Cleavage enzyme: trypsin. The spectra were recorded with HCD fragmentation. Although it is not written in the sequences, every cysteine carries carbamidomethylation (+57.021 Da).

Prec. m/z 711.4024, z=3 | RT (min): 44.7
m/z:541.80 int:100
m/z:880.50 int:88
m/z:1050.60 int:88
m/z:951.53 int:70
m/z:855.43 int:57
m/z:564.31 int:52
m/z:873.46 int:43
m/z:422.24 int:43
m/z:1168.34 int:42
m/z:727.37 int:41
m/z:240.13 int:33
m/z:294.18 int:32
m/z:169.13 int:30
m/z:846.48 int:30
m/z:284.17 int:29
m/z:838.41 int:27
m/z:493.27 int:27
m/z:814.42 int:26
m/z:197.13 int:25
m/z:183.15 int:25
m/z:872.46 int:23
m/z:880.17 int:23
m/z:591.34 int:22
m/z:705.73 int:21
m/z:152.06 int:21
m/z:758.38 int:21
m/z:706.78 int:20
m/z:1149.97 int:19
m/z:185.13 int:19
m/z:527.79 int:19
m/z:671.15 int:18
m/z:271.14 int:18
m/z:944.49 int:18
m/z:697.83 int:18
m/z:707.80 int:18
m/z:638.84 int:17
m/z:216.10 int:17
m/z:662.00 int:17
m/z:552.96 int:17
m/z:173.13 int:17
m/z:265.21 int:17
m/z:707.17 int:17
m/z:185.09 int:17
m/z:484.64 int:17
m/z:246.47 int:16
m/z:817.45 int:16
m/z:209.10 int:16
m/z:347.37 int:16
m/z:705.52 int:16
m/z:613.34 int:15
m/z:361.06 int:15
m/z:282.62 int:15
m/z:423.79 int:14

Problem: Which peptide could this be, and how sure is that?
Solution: PPVQAAYQKVVAGVANALAHK (near certain)

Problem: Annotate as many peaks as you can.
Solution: int. PV-CO 169.13, int. AL 185.13, int. PV 197.13, int. AH 209.10, int. QAA 271.14, y2 284.17, b3 294.18, b4 422.24, b5 493.27, b10^2 541.80, b6 564.31, b11^2 591.34, precursor-NH3^3 705.73, b7 727.37, b8-NH3 838.41, b8 855.43, y9 880.50, y10 951.53, y11 1050.60

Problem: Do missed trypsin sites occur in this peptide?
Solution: The count is 1, after K9.